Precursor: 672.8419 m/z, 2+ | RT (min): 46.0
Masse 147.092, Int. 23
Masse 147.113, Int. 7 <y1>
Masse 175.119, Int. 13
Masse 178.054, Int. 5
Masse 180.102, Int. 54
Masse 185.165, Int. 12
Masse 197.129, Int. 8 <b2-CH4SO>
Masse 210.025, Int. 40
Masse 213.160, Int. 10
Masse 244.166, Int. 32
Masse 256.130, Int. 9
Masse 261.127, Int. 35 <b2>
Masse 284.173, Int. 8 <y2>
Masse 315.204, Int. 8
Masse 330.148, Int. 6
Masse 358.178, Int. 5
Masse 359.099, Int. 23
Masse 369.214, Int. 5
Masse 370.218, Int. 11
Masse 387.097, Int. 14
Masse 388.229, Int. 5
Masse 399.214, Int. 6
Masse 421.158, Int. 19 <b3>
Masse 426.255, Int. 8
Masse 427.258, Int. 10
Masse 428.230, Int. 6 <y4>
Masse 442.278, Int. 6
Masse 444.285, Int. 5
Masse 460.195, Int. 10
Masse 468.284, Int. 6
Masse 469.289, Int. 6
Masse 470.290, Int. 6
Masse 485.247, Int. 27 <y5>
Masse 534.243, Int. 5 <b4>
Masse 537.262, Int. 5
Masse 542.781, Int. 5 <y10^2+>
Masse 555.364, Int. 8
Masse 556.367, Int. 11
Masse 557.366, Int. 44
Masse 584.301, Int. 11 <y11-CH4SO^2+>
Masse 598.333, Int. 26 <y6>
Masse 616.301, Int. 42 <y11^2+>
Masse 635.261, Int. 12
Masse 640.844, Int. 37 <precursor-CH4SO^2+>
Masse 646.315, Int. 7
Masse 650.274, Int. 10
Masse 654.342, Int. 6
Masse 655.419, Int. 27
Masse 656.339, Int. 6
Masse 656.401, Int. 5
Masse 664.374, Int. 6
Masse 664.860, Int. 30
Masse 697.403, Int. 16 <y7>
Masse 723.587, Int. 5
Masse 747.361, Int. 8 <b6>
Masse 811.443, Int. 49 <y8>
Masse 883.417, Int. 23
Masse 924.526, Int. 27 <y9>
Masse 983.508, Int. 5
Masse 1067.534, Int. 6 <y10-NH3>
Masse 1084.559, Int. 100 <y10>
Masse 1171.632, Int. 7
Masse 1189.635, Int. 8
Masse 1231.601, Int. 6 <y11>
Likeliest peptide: IM(ox)C(cam)INVLGGSHK (high)
PTMs: oxidation on M2 and carbamidomethylation on C3 | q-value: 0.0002 | Precursor neutral mass: 1343.669 Da | Order not fixed by the main ion series: G9-S10

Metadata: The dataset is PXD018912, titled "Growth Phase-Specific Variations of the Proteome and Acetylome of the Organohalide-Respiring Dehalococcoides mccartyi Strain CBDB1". Source organism: Dehalococcoides mccartyi CBDB1. Conditions of this sample: strain: CBDB1; material: cells; medium: carbonate-buffered synthetic medium with acetate, hydrogen and 1,2,3-trichlorobenzene. Protein digestion was performed with trypsin.